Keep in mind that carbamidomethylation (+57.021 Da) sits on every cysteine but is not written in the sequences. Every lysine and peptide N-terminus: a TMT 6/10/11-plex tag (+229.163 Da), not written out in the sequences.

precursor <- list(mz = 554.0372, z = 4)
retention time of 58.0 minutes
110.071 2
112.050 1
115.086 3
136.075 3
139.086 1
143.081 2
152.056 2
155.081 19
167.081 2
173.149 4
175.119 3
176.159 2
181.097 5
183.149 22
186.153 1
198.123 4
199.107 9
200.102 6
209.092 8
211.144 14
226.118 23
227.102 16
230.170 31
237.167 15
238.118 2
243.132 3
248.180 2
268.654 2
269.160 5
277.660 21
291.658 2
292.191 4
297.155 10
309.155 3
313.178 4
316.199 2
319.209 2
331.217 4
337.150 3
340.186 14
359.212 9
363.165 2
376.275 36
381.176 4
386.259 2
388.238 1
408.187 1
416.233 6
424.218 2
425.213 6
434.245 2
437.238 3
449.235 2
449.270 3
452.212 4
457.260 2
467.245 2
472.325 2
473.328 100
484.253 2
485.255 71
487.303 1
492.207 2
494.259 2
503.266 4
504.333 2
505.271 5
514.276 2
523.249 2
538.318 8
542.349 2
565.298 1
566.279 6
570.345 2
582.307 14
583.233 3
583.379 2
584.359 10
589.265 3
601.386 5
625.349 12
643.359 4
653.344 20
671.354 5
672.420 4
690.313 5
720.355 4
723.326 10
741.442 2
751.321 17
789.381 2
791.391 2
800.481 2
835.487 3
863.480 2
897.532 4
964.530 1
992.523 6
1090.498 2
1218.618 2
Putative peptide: EGS(+79.97)PAPLEPEPGAAQPK (99%)
Mods: phosphorylation on S3
Precursor error: +0.6 ppm
Explained intensity: 76%
Backbone bonds with an ion: 11 of 16
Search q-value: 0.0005
Peak annotations:
473.33,y(2)
485.26,b(3)-H3PO4
376.28,y(1)
230.17,intact tag
226.12,int(QP)
183.15,int(PL-CO)
653.34,b(5)-H3PO4
155.08,int(PG)
751.32,b(5)
227.10,int(EP)
237.17,y(2)(2+)
340.19,int(PLE)
582.31,b(4)-H3PO4
211.14,int(PL)
584.36,y(3)-NH3
297.16,int(AQP)
723.33,a(5)
199.11,int(EP-CO)
359.21,b(1)
209.09,int(EP-H2O)
992.52,b(8)-H3PO4
200.10,int(AQ)
416.23,b(2)
566.28,int(PLEPE)
425.21,int(PGAAQ)
601.39,y(3)
381.18,int(PEPG)
897.53,y(7)
198.12,int(QP-CO)
331.22,a(1)
672.42,y(4)
452.21,int(PEPGA)
583.23,b(3)
115.09,int(AA-CO)
243.13,int(LE)
449.27,y(7)(2+)
437.24,int(PLEP)
863.48,b(7)-H3PO4
583.38,y(3)-H2O
800.48,y(6)
143.08,int(AA)
523.25,int(PEPGAA)
1090.50,b(8)
1218.62,b(10)-H3PO4
388.24,a(2)

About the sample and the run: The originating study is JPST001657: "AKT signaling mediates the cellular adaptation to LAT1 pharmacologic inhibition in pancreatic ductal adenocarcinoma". Source organism: Homo sapiens. The protein sample was treated with trypsin for digestion. The spectra were recorded on Q Exactive.